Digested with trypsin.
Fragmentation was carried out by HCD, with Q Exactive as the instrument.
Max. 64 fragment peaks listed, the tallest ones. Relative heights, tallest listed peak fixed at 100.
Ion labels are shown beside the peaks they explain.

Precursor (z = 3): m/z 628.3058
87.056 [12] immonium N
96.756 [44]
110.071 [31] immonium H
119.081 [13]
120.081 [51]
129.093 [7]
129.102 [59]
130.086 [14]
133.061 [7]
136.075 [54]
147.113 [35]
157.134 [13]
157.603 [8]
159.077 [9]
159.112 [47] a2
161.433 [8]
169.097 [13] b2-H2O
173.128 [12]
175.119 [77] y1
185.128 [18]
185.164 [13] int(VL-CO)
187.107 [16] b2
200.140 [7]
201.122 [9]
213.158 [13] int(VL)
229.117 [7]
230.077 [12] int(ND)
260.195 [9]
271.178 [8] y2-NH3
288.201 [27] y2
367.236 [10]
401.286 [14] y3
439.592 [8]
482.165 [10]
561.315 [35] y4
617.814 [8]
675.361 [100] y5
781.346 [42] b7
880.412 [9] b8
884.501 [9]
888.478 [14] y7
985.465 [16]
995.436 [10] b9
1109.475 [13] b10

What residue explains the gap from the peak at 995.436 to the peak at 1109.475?
gap=114.039; residue=asparagine (N); residue mass=114.043

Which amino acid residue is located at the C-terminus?
R = arginine.

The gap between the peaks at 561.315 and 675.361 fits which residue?
The gap comes to 114.046. The residue that fits is asparagine (N), residue mass 114.043.

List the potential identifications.
SVLHNDDVDNVNC[+57.0215]LIR
Match confidence: 99%

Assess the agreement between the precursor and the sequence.
Calculation gives m/z 628.3074, hence an error of -2.5 ppm.

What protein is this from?
JmjC domain-containing protein (TRIADDRAFT_63974, B3RX21, Trichoplax adhaerens), residues 163 to 178.

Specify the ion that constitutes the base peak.
The peak at m/z 675.361 is the ion y5, which here means the last 5 residues (NCLIR), charge 1+.

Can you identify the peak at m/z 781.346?
At m/z 781.346 the ion is b7, which denotes the first 7 residues (SVLHNDD), charge 1+.